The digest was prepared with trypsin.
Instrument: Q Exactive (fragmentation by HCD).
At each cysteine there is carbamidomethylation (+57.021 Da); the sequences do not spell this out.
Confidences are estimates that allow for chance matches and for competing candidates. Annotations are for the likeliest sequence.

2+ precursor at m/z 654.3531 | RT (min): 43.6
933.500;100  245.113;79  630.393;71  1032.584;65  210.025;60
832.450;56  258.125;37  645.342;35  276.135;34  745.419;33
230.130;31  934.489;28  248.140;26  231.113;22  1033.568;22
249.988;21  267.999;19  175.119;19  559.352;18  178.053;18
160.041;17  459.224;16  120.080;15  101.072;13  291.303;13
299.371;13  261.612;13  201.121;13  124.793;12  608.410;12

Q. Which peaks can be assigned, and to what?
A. a1 101.072; immonium F 120.080; y1 175.119; internal VT 201.121; a2 248.140; b2-H2O 258.125; b2 276.135; b4-NH3 459.224; y5 559.352; y6 630.393; prec-H2O++ 645.342; y7 745.419; y8 832.450; y9 933.500

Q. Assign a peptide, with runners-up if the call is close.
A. QFVTSDAGTIIR
Assignment confidence: 0.99
Alternative assignments: none

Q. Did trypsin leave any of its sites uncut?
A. No missed sites.

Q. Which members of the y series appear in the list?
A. y1, y5, y6, y7, y8 and y9.

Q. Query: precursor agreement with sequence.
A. +2.7 ppm, based on a calculated m/z of 654.3513.